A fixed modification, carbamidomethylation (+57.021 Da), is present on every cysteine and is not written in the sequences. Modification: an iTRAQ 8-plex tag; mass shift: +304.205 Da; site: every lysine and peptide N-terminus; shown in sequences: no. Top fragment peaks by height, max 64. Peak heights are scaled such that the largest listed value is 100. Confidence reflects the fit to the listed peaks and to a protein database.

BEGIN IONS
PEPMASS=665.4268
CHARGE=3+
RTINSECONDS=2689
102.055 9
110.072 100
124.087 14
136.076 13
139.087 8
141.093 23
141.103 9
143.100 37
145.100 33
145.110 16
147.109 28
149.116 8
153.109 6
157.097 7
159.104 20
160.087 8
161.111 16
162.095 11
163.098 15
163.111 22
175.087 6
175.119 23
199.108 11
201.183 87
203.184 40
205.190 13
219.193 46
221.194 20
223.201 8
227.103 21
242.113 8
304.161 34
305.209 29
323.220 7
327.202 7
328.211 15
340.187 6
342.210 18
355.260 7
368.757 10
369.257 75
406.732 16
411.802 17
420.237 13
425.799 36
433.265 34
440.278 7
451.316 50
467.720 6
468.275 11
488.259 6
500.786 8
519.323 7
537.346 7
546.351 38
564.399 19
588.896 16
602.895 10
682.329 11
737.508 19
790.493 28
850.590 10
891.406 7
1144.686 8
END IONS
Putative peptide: KIPSGLPELK
Reliability: 99%
Elemental formula: C71[13C]21H160N21[15N]3O23
Precursor error: -5.9 ppm
Intensity explained: 28%
Bond coverage: 6 of 9
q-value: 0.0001
Protein: Asporin (ASPN, Q9BXN1)
Location: 303-312
Species: Homo sapiens
Order not shown by the fragments: P3-G5, P7-E8
Peak identities:
  102.055 Imm-E
  242.113 internal-PSG
  305.209 tag ion
  340.187 internal-LPE
  369.257 b1++
  425.799 b2++
  451.316 y1
  537.346 b5-H2O++
  546.351 b5++
  564.399 y2
  602.895 b6++
  737.508 b1
  790.493 y4
  850.590 b2
  1144.686 y8

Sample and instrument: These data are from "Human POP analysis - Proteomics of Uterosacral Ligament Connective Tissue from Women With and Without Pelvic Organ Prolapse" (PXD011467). Taxon: Homo sapiens. Conditions of this sample: material: uterosacral ligament connective tissue. Digestion protease: trypsin. What were the spectra measured on? Q Exactive.